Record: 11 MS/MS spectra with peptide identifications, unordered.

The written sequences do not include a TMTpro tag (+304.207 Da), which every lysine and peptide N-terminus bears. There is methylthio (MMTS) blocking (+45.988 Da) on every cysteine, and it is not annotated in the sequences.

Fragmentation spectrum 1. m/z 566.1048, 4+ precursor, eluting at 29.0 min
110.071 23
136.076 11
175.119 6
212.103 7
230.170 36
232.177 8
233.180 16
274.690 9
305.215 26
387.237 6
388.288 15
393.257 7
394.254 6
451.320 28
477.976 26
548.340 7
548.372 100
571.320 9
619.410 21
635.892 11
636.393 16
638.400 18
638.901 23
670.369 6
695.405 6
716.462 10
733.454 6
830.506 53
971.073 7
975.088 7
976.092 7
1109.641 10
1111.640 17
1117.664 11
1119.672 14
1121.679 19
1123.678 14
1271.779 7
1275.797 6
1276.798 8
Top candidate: KFKDPNAPK
Chance of being right: 99%
Mods: only the fixed ones
Labelled peaks: {"212.103": "internal-PN", "274.690": "y2²⁺", "305.215": "tag ion", "451.320": "y1", "477.976": "b4³⁺", "548.340": "b6³⁺", "548.372": "y2", "619.410": "y3", "695.405": "internal-FKD", "716.462": "b4²⁺", "733.454": "y4", "830.506": "y5"}

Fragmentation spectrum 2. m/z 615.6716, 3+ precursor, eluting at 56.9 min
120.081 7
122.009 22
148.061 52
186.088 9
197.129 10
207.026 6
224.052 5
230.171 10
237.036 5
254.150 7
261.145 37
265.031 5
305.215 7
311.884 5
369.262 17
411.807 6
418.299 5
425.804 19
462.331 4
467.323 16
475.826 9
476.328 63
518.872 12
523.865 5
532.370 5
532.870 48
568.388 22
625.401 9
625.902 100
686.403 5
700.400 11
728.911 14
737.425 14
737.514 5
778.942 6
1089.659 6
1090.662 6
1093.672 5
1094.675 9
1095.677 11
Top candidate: KITIADCGQLE
Chance of being right: 99%
Mods: only the fixed ones
Source protein: Peptidyl-prolyl cis-trans isomerase A (PPIA, P62937)
Taxon: Homo sapiens
Labelled peaks: {"148.061": "y1", "186.088": "internal-GQ", "207.026": "internal-CG", "237.036": "internal-DC-CO", "261.145": "y2", "265.031": "internal-DC", "305.215": "tag ion", "369.262": "b1²⁺", "425.804": "b2²⁺", "467.323": "b3-H2O²⁺", "476.328": "b3²⁺", "523.865": "b4-H2O²⁺", "532.870": "b4²⁺", "568.388": "b5²⁺", "625.902": "b6²⁺", "700.400": "b7²⁺", "728.911": "b8²⁺", "737.514": "b1"}

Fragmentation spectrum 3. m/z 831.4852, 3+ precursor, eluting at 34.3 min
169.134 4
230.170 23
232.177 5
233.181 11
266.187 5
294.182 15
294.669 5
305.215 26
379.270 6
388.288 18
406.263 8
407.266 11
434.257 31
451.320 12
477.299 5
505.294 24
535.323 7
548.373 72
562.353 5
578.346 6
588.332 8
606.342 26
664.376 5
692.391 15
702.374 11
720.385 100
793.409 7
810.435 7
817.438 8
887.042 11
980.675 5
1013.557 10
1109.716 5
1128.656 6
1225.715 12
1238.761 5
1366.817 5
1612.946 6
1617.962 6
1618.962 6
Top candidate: EATNPPVIQEEKPK
Chance of being right: 99%
Mods: only the fixed ones
Source protein: Protein disulfide-isomerase A3 (PDIA3, P30101)
Taxon: Homo sapiens
Labelled peaks: {"294.182": "internal-PPV", "305.215": "tag ion", "406.263": "a1", "407.266": "internal-PPVI", "434.257": "b1", "451.320": "y1", "477.299": "a2", "505.294": "b2", "535.323": "internal-PPVIQ", "548.373": "y2", "562.353": "internal-EK", "578.346": "a3", "588.332": "b3-H2O", "606.342": "b3", "692.391": "a4", "702.374": "b4-H2O", "720.385": "b4", "817.438": "b5", "887.042": "y10²⁺", "980.675": "y3", "1013.557": "b7", "1109.716": "y4", "1238.761": "y5", "1366.817": "y6"}

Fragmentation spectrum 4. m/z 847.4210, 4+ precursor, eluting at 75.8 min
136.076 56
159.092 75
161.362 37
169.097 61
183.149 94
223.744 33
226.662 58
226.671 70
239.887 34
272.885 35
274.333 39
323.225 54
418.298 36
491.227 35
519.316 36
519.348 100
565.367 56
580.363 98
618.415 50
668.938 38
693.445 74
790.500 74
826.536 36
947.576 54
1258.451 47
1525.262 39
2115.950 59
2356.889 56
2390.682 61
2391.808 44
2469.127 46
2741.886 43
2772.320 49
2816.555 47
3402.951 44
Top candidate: LTVIDTPGFGDQINNENCWEPIEK
Chance of being right: 90%
Mods: only the fixed ones
Source protein: Neuronal-specific septin-3 (SEPTIN3, Q9UH03)
Taxon: Homo sapiens
Labelled peaks: {"159.092": "immonium W", "418.298": "b1", "519.348": "b2", "580.363": "y2", "618.415": "b3", "693.445": "y3", "790.500": "y4", "947.576": "b6"}

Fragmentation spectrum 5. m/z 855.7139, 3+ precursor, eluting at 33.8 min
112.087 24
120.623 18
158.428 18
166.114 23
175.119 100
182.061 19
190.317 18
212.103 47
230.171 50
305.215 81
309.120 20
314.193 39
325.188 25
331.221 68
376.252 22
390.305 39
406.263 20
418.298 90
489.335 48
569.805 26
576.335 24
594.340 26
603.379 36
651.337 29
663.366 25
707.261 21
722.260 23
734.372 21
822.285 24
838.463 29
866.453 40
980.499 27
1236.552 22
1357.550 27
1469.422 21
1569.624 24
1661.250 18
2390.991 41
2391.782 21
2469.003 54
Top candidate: TTSSANNPNLMYQDECDRR
Chance of being right: 90%
Mods: only the fixed ones
Source protein: Probable ATP-dependent RNA helicase DDX17 (DDX17, Q92841)
Taxon: Homo sapiens
Labelled peaks: {"112.087": "immonium R-NH3", "166.114": "y2²⁺", "175.119": "y1", "305.215": "tag ion", "314.193": "y2-NH3", "325.188": "internal-PNL", "331.221": "y2", "406.263": "b1", "576.335": "b3-H2O", "594.340": "b3", "663.366": "b4-H2O", "707.261": "y5-NH3", "822.285": "y6-NH3", "838.463": "a6", "866.453": "b6", "980.499": "b7"}

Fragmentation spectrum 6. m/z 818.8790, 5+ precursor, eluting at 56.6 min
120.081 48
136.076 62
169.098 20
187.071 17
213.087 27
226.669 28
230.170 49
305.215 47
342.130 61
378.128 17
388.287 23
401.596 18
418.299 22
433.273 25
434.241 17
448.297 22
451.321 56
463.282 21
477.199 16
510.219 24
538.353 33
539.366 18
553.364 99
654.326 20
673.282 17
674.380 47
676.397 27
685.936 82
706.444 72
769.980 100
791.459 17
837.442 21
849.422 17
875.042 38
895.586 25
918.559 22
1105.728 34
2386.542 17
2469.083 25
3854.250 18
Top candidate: ASKPLPPAPAPDEYLVSPITGEKIPASK
Chance of being right: 90%
Mods: only the fixed ones
Source protein: Splicing factor 3A subunit 1 (SF3A1, Q15459)
Taxon: Homo sapiens
Labelled peaks: {"136.076": "immonium Y", "169.098": "internal-PA", "187.071": "internal-GE", "213.087": "internal-PD", "305.215": "tag ion", "342.130": "internal-PDE", "434.241": "internal-PPAPA", "448.297": "b3²⁺", "451.321": "y1", "463.282": "b2", "510.219": "internal-PAPDE", "538.353": "y2", "553.364": "b5²⁺", "673.282": "internal-PAPDEY", "685.936": "b8²⁺", "706.444": "y4", "769.980": "b10²⁺", "875.042": "y11²⁺", "895.586": "b3", "918.559": "y12²⁺", "1105.728": "b5"}

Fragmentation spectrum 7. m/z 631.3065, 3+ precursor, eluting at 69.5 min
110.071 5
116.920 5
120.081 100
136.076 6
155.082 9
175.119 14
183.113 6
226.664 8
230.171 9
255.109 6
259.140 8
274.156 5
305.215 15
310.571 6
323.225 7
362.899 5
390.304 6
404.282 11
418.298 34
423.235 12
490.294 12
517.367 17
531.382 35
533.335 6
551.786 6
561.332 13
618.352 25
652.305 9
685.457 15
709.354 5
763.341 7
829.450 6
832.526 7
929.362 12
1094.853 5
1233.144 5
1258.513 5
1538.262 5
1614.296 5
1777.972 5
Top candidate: IIPGFMCQGGDFTR
Chance of being right: 99%
Mods: only the fixed ones
Labelled peaks: {"120.081": "immonium F", "155.082": "internal-PG", "175.119": "y1", "259.140": "y2-NH3", "305.215": "tag ion", "390.304": "a1", "418.298": "b1", "423.235": "y3", "531.382": "b2", "652.305": "y6", "685.457": "b4", "763.341": "y7-NH3", "832.526": "b5", "929.362": "y8"}

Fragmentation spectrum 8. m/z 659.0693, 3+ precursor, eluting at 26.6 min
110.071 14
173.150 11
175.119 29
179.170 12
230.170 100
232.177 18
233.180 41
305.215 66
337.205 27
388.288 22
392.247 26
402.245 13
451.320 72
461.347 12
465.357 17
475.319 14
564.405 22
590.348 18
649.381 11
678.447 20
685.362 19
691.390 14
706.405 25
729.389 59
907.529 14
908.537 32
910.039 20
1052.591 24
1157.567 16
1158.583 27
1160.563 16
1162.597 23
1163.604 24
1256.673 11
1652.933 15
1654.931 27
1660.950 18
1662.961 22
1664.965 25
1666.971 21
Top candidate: SKVGSTENIK
Chance of being right: 99%
Mods: only the fixed ones
Source protein: Microtubule-associated protein 4 (MAP4, P27816)
Taxon: Homo sapiens
Labelled peaks: {"305.215": "tag ion", "392.247": "b1", "451.320": "y1", "564.405": "y2", "649.381": "b7²⁺", "678.447": "y3", "706.405": "b8²⁺", "908.537": "y5", "1052.591": "y7"}

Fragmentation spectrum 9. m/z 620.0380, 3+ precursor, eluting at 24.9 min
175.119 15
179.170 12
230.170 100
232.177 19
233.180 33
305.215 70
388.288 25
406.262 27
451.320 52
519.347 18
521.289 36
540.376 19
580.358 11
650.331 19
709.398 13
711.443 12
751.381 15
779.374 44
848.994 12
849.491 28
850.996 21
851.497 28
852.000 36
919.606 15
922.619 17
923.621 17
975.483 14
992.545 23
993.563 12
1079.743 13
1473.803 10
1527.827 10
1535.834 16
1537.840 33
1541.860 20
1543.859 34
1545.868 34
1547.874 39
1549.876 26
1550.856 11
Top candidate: KEPSVEEK
Chance of being right: 90%
Mods: only the fixed ones
Source protein: Hepatoma-derived growth factor-related protein 2 (HDGFL2, Q7Z4V5)
Taxon: Homo sapiens
Labelled peaks: {"305.215": "tag ion", "451.320": "y1", "580.358": "y2", "709.398": "y3", "992.545": "y6"}

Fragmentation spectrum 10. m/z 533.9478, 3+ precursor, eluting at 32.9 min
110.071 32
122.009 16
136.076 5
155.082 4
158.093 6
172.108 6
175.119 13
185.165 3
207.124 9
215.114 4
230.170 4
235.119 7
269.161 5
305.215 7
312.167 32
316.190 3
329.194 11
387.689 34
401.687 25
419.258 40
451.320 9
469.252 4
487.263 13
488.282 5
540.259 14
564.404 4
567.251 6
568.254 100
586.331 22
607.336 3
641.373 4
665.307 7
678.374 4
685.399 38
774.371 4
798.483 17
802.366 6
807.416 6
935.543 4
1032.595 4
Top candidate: NCPHIVVGTPGR
Chance of being right: 99%
Mods: only the fixed ones
Source protein: Spliceosome RNA helicase DDX39B (DDX39B, Q13838)
Taxon: Homo sapiens
Labelled peaks: {"110.071": "immonium H", "155.082": "internal-PG", "158.093": "y1-NH3", "175.119": "y1", "207.124": "internal-PH-CO", "215.114": "y2-NH3", "235.119": "internal-PH", "305.215": "tag ion", "312.167": "y3-NH3", "329.194": "y3", "401.687": "b4²⁺", "419.258": "b1", "469.252": "y5-H2O", "487.263": "y5", "540.259": "a2", "568.254": "b2", "586.331": "y6", "665.307": "b3", "685.399": "y7", "774.371": "a4", "798.483": "y8", "802.366": "b4", "935.543": "y9", "1032.595": "y10"}

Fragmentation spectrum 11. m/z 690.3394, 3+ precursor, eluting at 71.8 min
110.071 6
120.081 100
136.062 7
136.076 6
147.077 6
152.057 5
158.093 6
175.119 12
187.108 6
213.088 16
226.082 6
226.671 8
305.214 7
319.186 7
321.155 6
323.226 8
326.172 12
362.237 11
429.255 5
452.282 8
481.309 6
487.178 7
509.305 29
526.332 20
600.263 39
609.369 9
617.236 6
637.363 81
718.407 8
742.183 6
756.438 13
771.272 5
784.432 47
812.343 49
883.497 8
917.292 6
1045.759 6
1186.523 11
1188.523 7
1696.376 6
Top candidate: GFQFVSSSLPDICYR
Chance of being right: 99%
Mods: only the fixed ones
Source protein: CCHC-type zinc finger nucleic acid binding protein (CNBP, P62633)
Taxon: Homo sapiens
Labelled peaks: {"120.081": "immonium F", "136.076": "immonium Y", "158.093": "y1-NH3", "175.119": "y1", "187.108": "internal-VS", "213.088": "internal-PD", "305.214": "tag ion", "321.155": "y2-NH3", "326.172": "internal-LPD", "362.237": "b1", "481.309": "a2", "487.178": "y3", "509.305": "b2", "600.263": "y4", "609.369": "a3", "637.363": "b3", "756.438": "a4", "784.432": "b4", "812.343": "y6", "883.497": "b5", "1186.523": "y10"}

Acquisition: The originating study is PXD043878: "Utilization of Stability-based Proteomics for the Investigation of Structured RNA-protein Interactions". In terms of species, the sample is from Homo sapiens. Experimental condition: strain: LNCaP; material: nuclear lysate. enzyme=trypsin. Spectra were acquired by HCD fragmentation; the instrument was Orbitrap Exploris 480.